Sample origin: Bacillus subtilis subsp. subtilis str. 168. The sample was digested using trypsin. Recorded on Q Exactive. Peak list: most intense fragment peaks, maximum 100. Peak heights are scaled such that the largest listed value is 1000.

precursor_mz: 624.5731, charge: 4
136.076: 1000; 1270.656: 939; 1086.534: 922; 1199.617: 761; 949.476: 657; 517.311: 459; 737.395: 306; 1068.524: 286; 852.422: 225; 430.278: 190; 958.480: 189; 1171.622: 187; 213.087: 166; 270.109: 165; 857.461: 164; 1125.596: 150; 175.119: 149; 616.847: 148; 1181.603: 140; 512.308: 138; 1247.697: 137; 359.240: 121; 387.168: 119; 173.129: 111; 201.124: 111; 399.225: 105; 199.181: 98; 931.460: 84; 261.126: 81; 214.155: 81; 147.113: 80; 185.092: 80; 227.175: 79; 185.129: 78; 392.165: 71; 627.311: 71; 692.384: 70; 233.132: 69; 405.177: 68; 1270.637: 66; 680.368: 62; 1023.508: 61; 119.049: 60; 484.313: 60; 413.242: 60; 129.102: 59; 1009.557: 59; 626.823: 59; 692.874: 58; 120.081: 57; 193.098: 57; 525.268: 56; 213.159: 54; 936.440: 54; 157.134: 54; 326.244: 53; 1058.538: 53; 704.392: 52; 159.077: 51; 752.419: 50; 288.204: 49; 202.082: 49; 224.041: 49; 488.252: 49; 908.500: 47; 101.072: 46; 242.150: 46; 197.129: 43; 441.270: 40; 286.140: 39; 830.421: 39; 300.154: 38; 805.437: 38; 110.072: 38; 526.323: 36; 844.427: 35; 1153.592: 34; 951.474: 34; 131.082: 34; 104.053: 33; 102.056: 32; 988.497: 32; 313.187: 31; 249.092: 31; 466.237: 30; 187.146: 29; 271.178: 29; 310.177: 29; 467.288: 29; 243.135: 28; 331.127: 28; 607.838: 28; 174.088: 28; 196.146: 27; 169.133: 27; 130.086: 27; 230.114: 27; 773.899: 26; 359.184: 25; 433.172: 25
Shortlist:
1. EALHHEIQQLALYPDGYSAALR: about even, 50%
2. EAIHHEIQQLALYPDGYSAALR: about even, 50%
Measured neutral mass: 2494.263 Da
Annotated peaks for the first candidate: 136.08 -> imm Y, 1270.66 -> b11, 1086.53 -> b9, 1199.62 -> b10, 949.48 -> y9, 517.31 -> y5, 737.40 -> y7, 1068.52 -> b9-H2O, 852.42 -> y8, 430.28 -> y4, 958.48 -> b8, 1171.62 -> a10, 213.09 -> PD internal, 270.11 -> PDG internal, 175.12 -> y1, 1181.60 -> b10-H2O, 359.24 -> y3, 931.46 -> y9-H2O, 261.13 -> YP internal, 214.16 -> IQ-CO internal, 185.09 -> PD-CO internal, 185.13 -> AL internal, 680.37 -> y6, 626.82 -> b11-H2O^2, 157.13 -> AL-CO internal, 1058.54 -> a9, 159.08 -> SA internal, 288.20 -> y2, 101.07 -> imm Q, 242.15 -> IQ internal, 830.42 -> b7, 110.07 -> imm H, 131.08 -> SA-CO internal, 102.06 -> a1, 313.19 -> QLA internal, 466.24 -> y9-H2O^2, 271.18 -> y2-NH3, 243.14 -> EI internal, 230.11 -> SAA internal, 773.90 -> b13^2, 433.17 -> YPDG internal